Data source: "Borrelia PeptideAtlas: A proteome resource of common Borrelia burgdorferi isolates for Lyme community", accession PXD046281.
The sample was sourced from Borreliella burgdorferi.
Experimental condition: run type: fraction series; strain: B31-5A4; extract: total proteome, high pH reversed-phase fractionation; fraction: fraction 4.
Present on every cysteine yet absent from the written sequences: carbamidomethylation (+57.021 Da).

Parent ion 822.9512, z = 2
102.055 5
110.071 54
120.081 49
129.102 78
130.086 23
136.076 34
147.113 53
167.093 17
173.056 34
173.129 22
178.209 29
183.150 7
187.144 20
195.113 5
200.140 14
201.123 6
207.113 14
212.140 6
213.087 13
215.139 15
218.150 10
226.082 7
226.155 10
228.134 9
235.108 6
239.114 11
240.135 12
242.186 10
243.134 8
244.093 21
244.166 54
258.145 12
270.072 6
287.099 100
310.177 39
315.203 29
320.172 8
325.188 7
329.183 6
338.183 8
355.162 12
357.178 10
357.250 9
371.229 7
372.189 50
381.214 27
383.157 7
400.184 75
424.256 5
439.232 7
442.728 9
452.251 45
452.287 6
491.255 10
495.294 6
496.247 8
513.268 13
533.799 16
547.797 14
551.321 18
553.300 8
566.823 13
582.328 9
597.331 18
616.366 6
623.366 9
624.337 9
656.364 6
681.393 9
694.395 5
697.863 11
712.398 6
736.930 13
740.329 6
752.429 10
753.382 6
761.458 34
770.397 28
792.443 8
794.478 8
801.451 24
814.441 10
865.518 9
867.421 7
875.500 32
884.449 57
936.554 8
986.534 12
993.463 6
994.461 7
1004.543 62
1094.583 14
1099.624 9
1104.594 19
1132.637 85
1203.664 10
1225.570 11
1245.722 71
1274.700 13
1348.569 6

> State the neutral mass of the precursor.
Take the m/z, subtract 1.00728, multiply what remains by 2, and you get 1643.888 Da.

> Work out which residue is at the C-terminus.
K, lysine.

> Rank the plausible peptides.
[+42.0106]-EN[+0.9840]ILKENPIVAAYK
Match probability: 90%

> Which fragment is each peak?
| m/z | ion |
|---|---|
| 1132.637 | y10 |
| 129.102 | y1-H2O |
| 1245.722 | y11 |
| 1004.543 | y9 |
| 884.449 | b7 |
| 147.113 | y1 |
| 372.189 | int KEN |
| 452.251 | y4 |
| 310.177 | y2 |
| 136.076 | imm. Y |
| 761.458 | y7 |
| 875.500 | y8 |
| 770.397 | b6 |
| 381.214 | y3 |
| 130.086 | y1-NH3 |
| 244.093 | int EN |
| 551.321 | y5 |
| 597.331 | b10 2+ |
| 547.797 | b9 2+ |
| 207.113 | int AY-CO |
| 1094.583 | b9 |
| 566.823 | y10 2+ |
| 986.534 | y9-H2O |
| 258.145 | int KE |
| 240.135 | int KE-H2O |
| 491.255 | b8 2+ |
| 814.441 | precursor-NH3 2+ |
| 242.186 | int LK |
| 623.366 | y11 2+ |
| 442.728 | b7 2+ |
| 325.188 | int NPI |
| 371.229 | int LKE |
| 867.421 | b7-NH3 |
| 226.082 | int EN-H2O |
| 452.287 | int PIVAA |
| 235.108 | int AY |
| 102.055 | imm. E |
| 424.256 | int NPIV |

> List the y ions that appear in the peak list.
y1, y2, y3, y4, y5, y7, y8, y9, y10 and y11.

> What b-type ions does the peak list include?
b6, b7, b8, b9 and b10.